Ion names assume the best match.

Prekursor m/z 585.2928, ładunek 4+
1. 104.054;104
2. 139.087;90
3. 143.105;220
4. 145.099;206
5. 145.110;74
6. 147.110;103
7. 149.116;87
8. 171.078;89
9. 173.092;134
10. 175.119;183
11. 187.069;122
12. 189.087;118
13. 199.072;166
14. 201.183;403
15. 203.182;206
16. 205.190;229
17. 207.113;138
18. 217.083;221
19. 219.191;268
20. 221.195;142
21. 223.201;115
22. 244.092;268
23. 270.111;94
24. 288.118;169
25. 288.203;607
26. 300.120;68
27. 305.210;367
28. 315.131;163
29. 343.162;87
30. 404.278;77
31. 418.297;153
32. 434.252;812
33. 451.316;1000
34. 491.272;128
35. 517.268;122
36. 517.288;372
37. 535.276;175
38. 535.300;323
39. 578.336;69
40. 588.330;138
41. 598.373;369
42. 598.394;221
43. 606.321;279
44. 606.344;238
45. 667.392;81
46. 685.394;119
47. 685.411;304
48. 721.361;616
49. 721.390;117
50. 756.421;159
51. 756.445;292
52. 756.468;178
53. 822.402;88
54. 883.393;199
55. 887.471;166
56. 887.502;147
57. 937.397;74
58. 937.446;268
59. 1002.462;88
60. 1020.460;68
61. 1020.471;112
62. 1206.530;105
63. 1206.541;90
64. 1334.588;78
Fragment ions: [(451.316, "y1 +K[iTRAQ8plex]"), (598.394, "y2 +F"), (685.411, "y3 +S"), (756.445, "y4 +A"), (887.502, "y5 +M"), (434.252, "b1 +[iTRAQ8plex]-E"), (535.300, "b2 +T"), (606.344, "b3 +A"), (721.361, "b4 +D"), (822.402, "b5 +T"), (937.446, "b6 +D"), (667.392, "y3-H2O"), (606.321, "y8-H2O^2"), (517.288, "b2-H2O"), (588.330, "b3-H2O"), (1020.471, "b7-H2O"), (1206.541, "b9-H2O"), (1334.588, "b10-H2O"), (578.336, "a3"), (173.092, "internal TA"), (187.069, "internal AD"), (189.087, "internal DT-CO"), (199.072, "internal DT-H2O"), (217.083, "internal DT"), (244.092, "internal DQ"), (288.118, "internal TAD"), (315.131, "internal ADQ"), (343.162, "internal DQV"), (104.054, "M immonium"), (305.210, "whole tag")]
Peptide candidates:
1. [iTRAQ8plex]-ETADTDTADQVMASFK[iTRAQ8plex], 99%
PTMs: an iTRAQ 8-plex tag on the N-terminus and an iTRAQ 8-plex tag on K16 | Formula: C85[13C]14H160N24[15N]2O36S | Calculated monoisotopic mass: 2337.1620 Da | Mass error: -8.5 ppm | Explained intensity: 57% | Backbone bonds with an ion: 11 of 15 | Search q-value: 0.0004 | Organism: Felis catus | Neutral mass: 2337.142 Da | Order not shown by the fragments: T7-V11

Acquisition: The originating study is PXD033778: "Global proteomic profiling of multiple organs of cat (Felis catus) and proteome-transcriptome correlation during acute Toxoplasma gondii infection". Material from Felis catus was analysed. The sample was digested using trypsin. Mass spectrometer: TripleTOF 5600.